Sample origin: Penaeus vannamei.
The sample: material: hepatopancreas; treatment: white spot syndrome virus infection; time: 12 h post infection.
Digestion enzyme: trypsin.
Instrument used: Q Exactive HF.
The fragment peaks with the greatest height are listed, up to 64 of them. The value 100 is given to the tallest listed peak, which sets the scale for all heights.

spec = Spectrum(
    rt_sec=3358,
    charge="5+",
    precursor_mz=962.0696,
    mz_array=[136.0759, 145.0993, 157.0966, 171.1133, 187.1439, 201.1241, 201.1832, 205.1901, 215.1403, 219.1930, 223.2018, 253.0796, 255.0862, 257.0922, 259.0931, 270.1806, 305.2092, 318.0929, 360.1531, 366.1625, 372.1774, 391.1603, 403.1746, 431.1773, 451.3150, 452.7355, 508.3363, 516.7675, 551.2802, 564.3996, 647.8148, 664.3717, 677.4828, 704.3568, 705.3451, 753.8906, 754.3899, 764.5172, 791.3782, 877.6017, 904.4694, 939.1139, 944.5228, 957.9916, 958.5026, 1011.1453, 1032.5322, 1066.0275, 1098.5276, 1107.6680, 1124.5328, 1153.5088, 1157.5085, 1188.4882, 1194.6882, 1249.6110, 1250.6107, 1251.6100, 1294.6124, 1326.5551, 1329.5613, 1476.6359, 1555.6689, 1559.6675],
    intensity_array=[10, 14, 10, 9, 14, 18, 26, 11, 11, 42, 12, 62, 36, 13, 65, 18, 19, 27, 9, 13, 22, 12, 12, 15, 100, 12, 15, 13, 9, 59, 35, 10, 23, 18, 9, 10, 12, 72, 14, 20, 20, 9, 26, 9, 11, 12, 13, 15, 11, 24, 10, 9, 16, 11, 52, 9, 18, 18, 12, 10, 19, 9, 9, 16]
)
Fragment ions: 136.0759 [imm Y], 305.2092 [whole tag], 451.3150 [y1], 508.3363 [y2], 939.1139 [y24+++], 1011.1453 [y26+++], 1032.5322 [b7], 1066.0275 [y16++], 1294.6124 [b9]
Best match: (itraq8)-GNEQGLEFDLVVAVTDGAADAALDGLHENTEFNHYGSHGK(itraq8)
Confidence in the match: 0.60
Lower-ranked matches: none of these, probability 0.40
Measured neutral mass: 4805.312 Da